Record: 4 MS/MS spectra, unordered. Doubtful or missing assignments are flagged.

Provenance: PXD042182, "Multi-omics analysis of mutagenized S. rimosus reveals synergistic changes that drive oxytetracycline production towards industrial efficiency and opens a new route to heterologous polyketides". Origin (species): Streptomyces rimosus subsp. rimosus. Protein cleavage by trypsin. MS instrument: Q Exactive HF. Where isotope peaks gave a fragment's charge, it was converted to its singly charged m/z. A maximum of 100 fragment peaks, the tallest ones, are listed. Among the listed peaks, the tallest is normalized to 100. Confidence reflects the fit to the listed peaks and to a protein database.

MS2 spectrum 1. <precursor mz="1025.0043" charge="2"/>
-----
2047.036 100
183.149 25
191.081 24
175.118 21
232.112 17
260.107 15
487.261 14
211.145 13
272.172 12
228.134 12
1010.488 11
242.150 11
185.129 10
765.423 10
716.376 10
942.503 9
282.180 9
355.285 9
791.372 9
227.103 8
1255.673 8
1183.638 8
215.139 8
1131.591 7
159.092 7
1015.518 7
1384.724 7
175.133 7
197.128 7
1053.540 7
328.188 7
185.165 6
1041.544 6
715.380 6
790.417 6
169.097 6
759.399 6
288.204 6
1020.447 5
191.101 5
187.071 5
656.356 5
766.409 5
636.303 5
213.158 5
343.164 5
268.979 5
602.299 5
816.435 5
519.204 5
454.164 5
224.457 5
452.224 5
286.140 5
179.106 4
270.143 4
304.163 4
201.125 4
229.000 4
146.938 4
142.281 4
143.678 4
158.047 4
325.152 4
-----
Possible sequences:
#1 C(cam)VEEFEALQQVLDSQPR at M+1 (prob. 85%)
#2 something else (prob. 15%)
Assigned peaks:
y1+: 175.118
a2+: 232.112
b2+: 260.107
y2+: 272.172
y4+: 487.261
y5+: 602.299
y6+: 715.380
y8+: 942.503
y9-NH3+: 1053.540
y10+: 1183.638

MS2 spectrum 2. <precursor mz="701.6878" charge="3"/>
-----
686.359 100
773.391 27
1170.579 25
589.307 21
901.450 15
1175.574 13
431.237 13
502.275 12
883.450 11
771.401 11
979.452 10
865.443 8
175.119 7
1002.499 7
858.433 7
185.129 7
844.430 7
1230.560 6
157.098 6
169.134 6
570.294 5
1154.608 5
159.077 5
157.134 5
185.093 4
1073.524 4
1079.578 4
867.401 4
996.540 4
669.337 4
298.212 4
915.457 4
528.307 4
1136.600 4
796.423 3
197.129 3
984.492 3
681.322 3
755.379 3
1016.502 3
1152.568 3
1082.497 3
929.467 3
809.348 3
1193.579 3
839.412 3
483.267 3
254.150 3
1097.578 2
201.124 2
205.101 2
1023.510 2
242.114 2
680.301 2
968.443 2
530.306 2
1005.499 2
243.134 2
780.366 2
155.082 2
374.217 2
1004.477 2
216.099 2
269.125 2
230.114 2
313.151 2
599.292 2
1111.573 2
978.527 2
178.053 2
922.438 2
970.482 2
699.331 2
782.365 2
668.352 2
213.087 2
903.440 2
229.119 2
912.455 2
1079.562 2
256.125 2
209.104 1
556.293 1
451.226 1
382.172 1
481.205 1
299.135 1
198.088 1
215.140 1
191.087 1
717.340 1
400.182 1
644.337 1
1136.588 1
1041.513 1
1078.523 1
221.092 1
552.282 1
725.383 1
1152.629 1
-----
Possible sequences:
#1 ALIEM(cam)TNASLTGASPSAGGAAR (prob. 65%)
#2 ALIE(cam)MTNASLTGASPSAGGAAR (prob. 10%)
#3 something else (prob. 25%)
The doubt is over which residue is modified.
Assigned peaks for the leading candidate:
int. SP-CO: 157.098
a2+: 157.134
int. AS: 159.077
y1+: 175.119
int. SP: 185.093
b2+: 185.129
int. LT-H2O: 197.129
int. TN-H2O: 198.088
int. SL: 201.124
int. LT: 215.140
int. TN: 216.099
int. TGA: 230.114
int. IE: 243.134
b3+: 298.212
int. GASP: 313.151
y4+: 374.217
y5+: 431.237
y11++: 451.226
y6+: 502.275
y7+: 589.307
y8-H2O+: 668.352
y8-NH3+: 669.337
y8+: 686.359
y9-H2O+: 755.379
y9+: 773.391
y10+: 844.430
b8+: 901.450
y12-H2O+: 984.492
y12+: 1002.499
y13-H2O+: 1097.578

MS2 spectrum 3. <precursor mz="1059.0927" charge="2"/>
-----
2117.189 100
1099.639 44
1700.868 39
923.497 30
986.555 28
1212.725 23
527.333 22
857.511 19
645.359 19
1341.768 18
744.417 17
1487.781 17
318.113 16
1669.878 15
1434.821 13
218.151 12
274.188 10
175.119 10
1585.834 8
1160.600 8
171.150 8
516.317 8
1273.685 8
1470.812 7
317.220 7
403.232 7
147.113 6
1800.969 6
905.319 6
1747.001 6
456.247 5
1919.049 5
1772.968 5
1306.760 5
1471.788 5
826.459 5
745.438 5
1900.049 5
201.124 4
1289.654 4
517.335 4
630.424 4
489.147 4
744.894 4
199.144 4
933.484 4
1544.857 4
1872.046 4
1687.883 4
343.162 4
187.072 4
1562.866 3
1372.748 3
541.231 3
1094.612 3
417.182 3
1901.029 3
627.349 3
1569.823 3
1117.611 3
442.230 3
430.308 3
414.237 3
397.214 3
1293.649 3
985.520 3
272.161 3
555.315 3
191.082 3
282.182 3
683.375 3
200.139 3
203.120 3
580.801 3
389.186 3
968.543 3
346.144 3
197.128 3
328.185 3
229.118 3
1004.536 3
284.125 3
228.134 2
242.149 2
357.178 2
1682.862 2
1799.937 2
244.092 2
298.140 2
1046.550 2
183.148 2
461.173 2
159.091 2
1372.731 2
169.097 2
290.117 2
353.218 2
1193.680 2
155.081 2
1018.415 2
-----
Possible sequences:
#1 VVGDALQGALVDLVDLSLVAK, carrying a sodium ion in place of a proton (+21.982 Da) at an undetermined site (prob. 90%)
Assigned peaks:
y1+: 147.113
a2+: 171.150
b2+: 199.144
y2-H2O+: 200.139
y2-NH3+: 201.124
y2+: 218.151
int. GAL: 242.149
int. GDA: 244.092
y3+: 317.220
int. VGDA: 343.162
int. GDAL: 357.178
a5+: 414.237
y4+: 430.308
b5+: 442.230
y5+: 517.335
b6+: 555.315
y6+: 630.424
b7+: 683.375
y7+: 745.438
y10+: 1094.612
b12+: 1160.600
y11+: 1193.680
b13+: 1273.685
y12+: 1306.760
b14+: 1372.748
y14+: 1434.821
b15+: 1487.781
y15-H2O+: 1544.857
y15+: 1562.866
b17-H2O+: 1669.878
b17+: 1687.883
y17+: 1747.001
b18+: 1800.969
a19+: 1872.046
b19+: 1900.049
y19-H2O+: 1901.029
y19+: 1919.049
precursor+: 2117.189

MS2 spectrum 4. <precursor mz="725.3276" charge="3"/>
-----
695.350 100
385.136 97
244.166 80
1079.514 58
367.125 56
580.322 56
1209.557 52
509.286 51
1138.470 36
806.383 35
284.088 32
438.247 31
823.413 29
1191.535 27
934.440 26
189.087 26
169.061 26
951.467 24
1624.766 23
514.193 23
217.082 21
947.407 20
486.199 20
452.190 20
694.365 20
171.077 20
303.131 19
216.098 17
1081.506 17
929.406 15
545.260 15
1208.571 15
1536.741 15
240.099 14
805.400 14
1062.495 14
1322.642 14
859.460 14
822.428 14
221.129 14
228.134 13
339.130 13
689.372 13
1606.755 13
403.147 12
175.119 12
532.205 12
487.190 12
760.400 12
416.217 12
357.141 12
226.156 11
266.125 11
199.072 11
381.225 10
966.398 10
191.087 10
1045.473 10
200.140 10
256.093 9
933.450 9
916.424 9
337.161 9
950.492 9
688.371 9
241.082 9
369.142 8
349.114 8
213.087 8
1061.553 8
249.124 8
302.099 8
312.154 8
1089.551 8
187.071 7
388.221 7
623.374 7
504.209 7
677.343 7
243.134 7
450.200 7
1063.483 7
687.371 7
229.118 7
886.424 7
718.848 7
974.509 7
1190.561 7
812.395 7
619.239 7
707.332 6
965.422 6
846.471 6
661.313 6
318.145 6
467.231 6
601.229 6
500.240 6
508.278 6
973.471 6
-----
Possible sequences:
#1 EGDTFSTNLEEQQN(deam)AAGHPK (prob. 90%)
Assigned peaks:
b2-H2O+: 169.061
int. ST-H2O: 171.077
b2+: 187.071
int. ST: 189.087
int. DT-H2O: 199.072
int. NL-CO: 200.140
int. TN: 216.098
int. DT: 217.082
int. TF-CO: 221.129
y2-H2O+: 226.156
int. NL: 228.134
int. LE: 243.134
y2+: 244.166
int. TF: 249.124
int. AGH: 266.125
b3-H2O+: 284.088
b3+: 302.099
int. STN: 303.131
int. AAGH: 337.161
y3+: 381.225
b4-H2O+: 385.136
b4+: 403.147
int. STNL: 416.217
y4+: 438.247
int. FSTN: 450.200
int. LEEQ: 500.240
y5+: 509.286
b5-H2O+: 532.205
y6+: 580.322
b6-H2O+: 619.239
y7+: 695.350
y13++: 718.848
y8-NH3+: 806.383
y8+: 823.413
y16++: 886.424
y9-NH3+: 934.440
b9-H2O+: 947.407
y9+: 951.467
b9+: 965.422
y10-H2O+: 1062.495
y10-NH3+: 1063.483
y11-H2O+: 1191.535
y11+: 1209.557
y12+: 1322.642
y15-H2O+: 1606.755
y15+: 1624.766